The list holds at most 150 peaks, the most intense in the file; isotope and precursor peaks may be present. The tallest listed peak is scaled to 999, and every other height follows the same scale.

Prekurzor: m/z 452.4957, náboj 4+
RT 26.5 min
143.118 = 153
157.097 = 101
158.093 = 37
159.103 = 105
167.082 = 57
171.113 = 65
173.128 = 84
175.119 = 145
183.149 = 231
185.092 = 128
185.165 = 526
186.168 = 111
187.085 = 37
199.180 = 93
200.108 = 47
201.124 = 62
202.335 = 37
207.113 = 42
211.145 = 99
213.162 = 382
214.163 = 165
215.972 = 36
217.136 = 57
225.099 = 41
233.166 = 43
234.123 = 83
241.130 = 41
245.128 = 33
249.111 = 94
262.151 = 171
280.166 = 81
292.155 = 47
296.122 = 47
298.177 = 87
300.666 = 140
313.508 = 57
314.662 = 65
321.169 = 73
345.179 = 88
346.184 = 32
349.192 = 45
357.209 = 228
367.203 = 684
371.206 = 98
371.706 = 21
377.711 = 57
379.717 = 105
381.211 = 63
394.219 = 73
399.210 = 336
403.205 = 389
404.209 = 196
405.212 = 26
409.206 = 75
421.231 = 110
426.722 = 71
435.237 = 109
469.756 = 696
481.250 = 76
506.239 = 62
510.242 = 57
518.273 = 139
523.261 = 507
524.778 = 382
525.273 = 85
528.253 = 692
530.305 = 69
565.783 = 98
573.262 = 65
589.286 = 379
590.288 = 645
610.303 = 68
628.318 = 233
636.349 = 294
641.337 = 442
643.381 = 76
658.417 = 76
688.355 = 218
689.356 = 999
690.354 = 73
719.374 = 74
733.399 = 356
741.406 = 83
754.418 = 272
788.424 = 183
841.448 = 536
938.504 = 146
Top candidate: KQHSFIQPSLIEHSR [secure, 99%]
Error: +0.0 ppm; Cleavages seen: 12 of 14; Protein: Inositol-tetrakisphosphate 1-kinase 1 (ITPK1, Q9SBA5); Position in protein: 19-33; Taxon: Arabidopsis thaliana
Peak assignments:
175.119 → y1 +R
262.151 → y2 +S
399.210 → y3 +H
200.108 → y3++
528.253 → y4 +E
641.337 → y5 +I
321.169 → y5++
754.418 → y6 +L
377.711 → y6++
841.448 → y7 +S
421.231 → y7++
938.504 → y8 +P
469.756 → y8++
313.508 → y8+++
394.219 → b3 +KQH
481.250 → b4 +S
241.130 → b4++
628.318 → b5 +F
314.662 → b5++
741.406 → b6 +I
371.206 → b6++
435.237 → b7++ +Q
158.093 → y1-NH3
245.128 → y2-NH3
510.242 → y4-H2O
524.778 → y9-H2O++
525.273 → y9-NH3++
610.303 → b5-H2O
426.722 → b7-NH3++
518.273 → b9-H2O++
280.166 → internal PSL-H2O
298.177 → internal PSL
371.706 → b6++ M+1

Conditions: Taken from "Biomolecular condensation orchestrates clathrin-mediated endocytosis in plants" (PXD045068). The sample was prepared from Arabidopsis thaliana. The sample: strain: PSB-D; material: cell suspension culture. The digestion used trypsin. The data come from Q Exactive.